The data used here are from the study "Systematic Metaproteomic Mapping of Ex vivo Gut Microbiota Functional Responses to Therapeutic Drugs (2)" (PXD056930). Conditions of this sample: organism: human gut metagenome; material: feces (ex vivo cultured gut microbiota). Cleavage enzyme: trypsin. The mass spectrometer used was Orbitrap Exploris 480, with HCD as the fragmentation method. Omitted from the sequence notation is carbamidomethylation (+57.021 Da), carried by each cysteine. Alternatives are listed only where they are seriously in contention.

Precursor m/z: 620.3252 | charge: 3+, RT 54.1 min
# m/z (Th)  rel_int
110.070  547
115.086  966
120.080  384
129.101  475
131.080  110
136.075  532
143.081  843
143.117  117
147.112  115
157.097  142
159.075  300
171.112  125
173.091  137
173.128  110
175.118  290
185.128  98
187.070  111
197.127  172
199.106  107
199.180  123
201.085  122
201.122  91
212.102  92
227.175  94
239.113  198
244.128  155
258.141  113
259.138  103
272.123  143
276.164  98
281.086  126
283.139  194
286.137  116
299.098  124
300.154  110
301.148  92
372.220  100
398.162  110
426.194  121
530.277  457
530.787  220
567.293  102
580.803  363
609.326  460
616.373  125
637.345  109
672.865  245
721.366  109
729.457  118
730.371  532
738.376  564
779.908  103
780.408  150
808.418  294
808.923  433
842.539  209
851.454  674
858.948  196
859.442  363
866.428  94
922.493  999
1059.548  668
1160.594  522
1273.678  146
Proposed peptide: AATGVDALTHAIEGYITR (prob. 80%) / AATGVDALTHAIEGYLTR (prob. 15%)
The sequence fits with Ile and with Leu.
Measured neutral mass: 1857.954 Da
Peak assignments (best match): imm. H at 110.07, a2 at 115.09, int. GV-CO at 129.10, int. TG-CO at 131.08, imm. Y at 136.08, b2 at 143.08, int. GV at 157.10, int. TG at 159.08, int. AT at 173.09, y1 at 175.12, int. AL at 185.13, int. DA at 187.07, int. TH at 239.11, b3 at 244.13, int. TGV at 258.14, y2-NH3 at 259.14, int. GVD at 272.12, y2 at 276.16, b4-H2O at 283.14, int. VDA at 286.14, int. DAL at 300.15, b4 at 301.15, y3-NH3 at 372.22, y9++ at 530.28, y10++ at 580.80, y5 at 609.33, y11++ at 637.35, y12++ at 672.87, y13-H2O++ at 721.37, y13++ at 730.37, y6 at 738.38, y14++ at 779.91, y14++ 13C at 780.41, y15++ at 808.42, y15++ 13C at 808.92, y7 at 851.45, y16++ at 858.95, y16++ 13C at 859.44, y8 at 922.49, y9 at 1059.55, y10 at 1160.59, y11 at 1273.68